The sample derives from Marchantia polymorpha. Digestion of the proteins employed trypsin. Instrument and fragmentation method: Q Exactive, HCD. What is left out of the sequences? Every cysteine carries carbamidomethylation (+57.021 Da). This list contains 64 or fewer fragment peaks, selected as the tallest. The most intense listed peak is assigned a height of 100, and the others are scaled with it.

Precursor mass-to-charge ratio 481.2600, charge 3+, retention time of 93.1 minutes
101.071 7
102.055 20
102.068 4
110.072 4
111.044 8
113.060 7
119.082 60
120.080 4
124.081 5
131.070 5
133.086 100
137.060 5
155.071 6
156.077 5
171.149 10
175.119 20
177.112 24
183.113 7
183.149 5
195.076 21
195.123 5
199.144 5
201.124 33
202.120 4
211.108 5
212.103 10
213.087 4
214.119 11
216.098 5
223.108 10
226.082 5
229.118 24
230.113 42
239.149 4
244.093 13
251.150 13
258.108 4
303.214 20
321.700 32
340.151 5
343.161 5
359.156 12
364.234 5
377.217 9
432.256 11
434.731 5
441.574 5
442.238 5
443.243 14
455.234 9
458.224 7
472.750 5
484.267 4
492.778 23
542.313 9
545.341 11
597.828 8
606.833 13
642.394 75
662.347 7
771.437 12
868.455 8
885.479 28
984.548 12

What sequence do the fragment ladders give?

The uncharged mass of the precursor at m/z 481.2600 (3+) is 1440.758 Da.

From the C-terminus, the y series, with water plus one proton (19.018) as its origin:
y1 175.119: +156.101 = R
y2 303.214: +128.095 = K
y3 432.256: +129.042 = E
y4 545.341: +113.085 = L/I
y5 642.394: +97.053 = P
y6 771.437: +129.043 = E
y7 885.479: +114.042 = N
y8 984.548: +99.069 = V
Step from the final y ion to the whole peptide (MH+): 457.22 = a gap that this step does not resolve

In the b series, reading runs from the N-terminus and begins at a proton (1.007):
b2 230.113: +229.106 = possibly Q + T (order not shown)
b3 359.156: +129.043 = E
b4 458.224: +99.068 = V

From these steps alone: (229.106 Da)EVVNEPLEKR. Read L as L or I.

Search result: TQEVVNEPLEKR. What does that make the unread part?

Gap 229.106 -> TQ (229.106)
Peptide mass: 1440.757 Da (calculated).

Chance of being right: 0.99
Interpreted peaks: 101.071 [imm. Q], 102.055 [imm. E], 171.149 [int. VV-CO], 175.119 [y1], 199.144 [int. VV], 201.124 [int. EV-CO], 202.120 [a2], 211.108 [int. EV-H2O], 212.103 [b2-H2O], 213.087 [b2-NH3], 214.119 [int. VN], 216.098 [int. NE-CO], 226.082 [int. NE-H2O], 229.118 [int. EV], 230.113 [b2], 244.093 [int. NE], 258.108 [int. QE], 303.214 [y2], 321.700 [y5++], 343.161 [int. VNE], 359.156 [b3], 377.217 [y6-H2O++], 432.256 [y3], 434.731 [y7-NH3++], 443.243 [y7++], 458.224 [b4], 484.267 [y8-NH3++], 492.778 [y8++], 542.313 [y9++], 545.341 [y4], 597.828 [y10-H2O++], 606.833 [y10++], 642.394 [y5], 662.347 [y11-NH3++], 771.437 [y6], 868.455 [y7-NH3], 885.479 [y7], 984.548 [y8]